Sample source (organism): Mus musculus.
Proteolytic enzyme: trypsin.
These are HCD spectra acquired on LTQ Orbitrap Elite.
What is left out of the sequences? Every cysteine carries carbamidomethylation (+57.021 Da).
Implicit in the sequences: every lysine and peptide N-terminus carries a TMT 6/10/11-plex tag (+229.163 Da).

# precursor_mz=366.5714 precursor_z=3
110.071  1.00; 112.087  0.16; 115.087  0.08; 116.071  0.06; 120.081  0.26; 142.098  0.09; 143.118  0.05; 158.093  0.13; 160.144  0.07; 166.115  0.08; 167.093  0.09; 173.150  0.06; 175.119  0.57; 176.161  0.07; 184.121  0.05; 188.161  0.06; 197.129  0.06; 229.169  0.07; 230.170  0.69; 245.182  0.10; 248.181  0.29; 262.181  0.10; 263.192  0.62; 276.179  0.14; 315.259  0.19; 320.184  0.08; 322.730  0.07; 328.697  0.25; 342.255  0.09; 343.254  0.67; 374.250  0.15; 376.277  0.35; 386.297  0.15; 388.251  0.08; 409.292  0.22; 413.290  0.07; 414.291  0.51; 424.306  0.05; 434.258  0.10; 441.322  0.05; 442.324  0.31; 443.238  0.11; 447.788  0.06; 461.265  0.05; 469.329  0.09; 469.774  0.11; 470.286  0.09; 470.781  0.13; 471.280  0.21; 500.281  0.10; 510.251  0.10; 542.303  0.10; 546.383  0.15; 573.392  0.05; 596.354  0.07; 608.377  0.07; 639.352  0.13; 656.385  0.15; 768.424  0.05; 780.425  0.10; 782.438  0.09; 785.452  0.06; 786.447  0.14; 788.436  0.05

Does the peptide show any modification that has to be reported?
No, none.

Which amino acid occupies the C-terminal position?
R, arginine.

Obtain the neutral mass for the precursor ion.
That works out to 1096.692 Da: (m/z − 1.00728) × 3.

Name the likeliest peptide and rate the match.
LVPVERR
Reliability: strong

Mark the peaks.
112.087: Imm-R-NH3, 158.093: y1-NH3, 166.115: y2++, 175.119: y1, 230.170: cleaved tag, 315.259: a1, 320.184: y5-NH3++, 328.697: y5++, 343.254: b1, 442.324: b2, 443.238: y3-NH3, 542.303: y4-NH3, 639.352: y5-NH3, 656.385: y5

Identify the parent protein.
Caveolae-associated protein 1 (Cavin1, O54724), residues 283 to 289.